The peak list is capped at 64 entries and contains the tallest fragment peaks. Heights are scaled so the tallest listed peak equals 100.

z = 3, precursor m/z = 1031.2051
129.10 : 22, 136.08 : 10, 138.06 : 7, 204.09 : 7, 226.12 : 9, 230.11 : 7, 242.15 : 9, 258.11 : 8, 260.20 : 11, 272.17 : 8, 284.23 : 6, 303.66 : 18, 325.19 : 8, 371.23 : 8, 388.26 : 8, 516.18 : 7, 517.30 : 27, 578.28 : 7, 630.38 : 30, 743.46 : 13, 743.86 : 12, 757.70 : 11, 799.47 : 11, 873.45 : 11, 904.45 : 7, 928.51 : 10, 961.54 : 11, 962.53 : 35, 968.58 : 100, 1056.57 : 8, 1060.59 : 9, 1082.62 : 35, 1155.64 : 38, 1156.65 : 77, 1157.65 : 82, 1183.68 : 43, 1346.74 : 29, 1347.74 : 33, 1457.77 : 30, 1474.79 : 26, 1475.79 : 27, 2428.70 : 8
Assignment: KKTQAEIEQEM[+15.9949]ATLQYTNPQLLEQLK
Match probability: 0.99
Other possibilities: none close
Formula: C134H223N35O46S
Monoisotopic mass: 3090.5907 Da
Error: +0.9 ppm
Matched intensity: 61%
Protein match: pre-mRNA 3' end processing protein WDR33 (WDR33, Q9C0J8)
Protein positions: 535-560
Taxon: Homo sapiens
Residues whose order the peaks leave open: T3-I7, E10-L14, P19-Q20, L25-K26
Peak labels:
b2++: 129.10
imm. Y: 136.08
internal PQ: 226.12
internal TQ: 230.11
internal LQ: 242.15
internal EQ: 258.11
y2+: 260.20
y3-NH3+: 371.23
y3+: 388.26
y4+: 517.30
y5+: 630.38
y6+: 743.46
b13-H2O++: 743.86
b7+: 799.47
b15++: 873.45
b8+: 928.51
y8+: 968.58
b9+: 1056.57
y9+: 1082.62
y10+: 1183.68
y11+: 1346.74
y11+ isotope: 1347.74
y12-NH3+: 1457.77
y12+: 1474.79
y12+ isotope: 1475.79

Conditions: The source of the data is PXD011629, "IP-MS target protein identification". The sample: material: SDS-PAGE gel band of immunoprecipitate; treatment: immunoprecipitation with monoclonal antibody; extract: antibody pull-down, in-gel digest. Peptides were produced with trypsin as the protease. Acquired with HCD fragmentation.